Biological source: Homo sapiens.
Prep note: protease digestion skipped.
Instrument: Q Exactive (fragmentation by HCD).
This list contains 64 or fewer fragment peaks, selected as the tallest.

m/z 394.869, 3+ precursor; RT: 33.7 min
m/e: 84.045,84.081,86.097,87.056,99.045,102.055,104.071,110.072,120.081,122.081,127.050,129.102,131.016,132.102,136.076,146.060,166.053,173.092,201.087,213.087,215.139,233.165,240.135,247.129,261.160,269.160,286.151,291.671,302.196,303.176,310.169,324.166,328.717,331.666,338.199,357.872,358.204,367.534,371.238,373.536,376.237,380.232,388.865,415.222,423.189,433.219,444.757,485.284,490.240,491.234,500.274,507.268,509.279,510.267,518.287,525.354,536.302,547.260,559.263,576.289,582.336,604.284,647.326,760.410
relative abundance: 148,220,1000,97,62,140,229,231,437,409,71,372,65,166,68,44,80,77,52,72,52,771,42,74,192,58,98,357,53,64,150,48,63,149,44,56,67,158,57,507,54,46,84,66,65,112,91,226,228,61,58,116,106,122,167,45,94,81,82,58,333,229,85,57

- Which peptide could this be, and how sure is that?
  (pyro)-QEIRHLKEM(ox)
Conf.: almost certain, 99%

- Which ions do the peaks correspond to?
  a1 (84.045), immonium K-17 (84.081), immonium L/I (86.097), immonium E (102.055), immonium H (110.072), y1 (166.053), a2 (213.087), b5^2 (324.166), precursor-64^3 (373.536), precursor-18^3 (388.865), y6^2 (415.222), y3 (423.189), b7^2 (444.757), b8-18^2 (500.274), b8^2 (509.279), b4 (510.267), b5 (647.326), b6 (760.410)

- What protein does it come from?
  DNA replication ATP-dependent helicase/nuclease DNA2 (DNA2, P51530), residues 188 to 196.

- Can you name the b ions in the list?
  b4, b5, b6, b7 and b8.

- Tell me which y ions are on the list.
  y1, y3 and y6.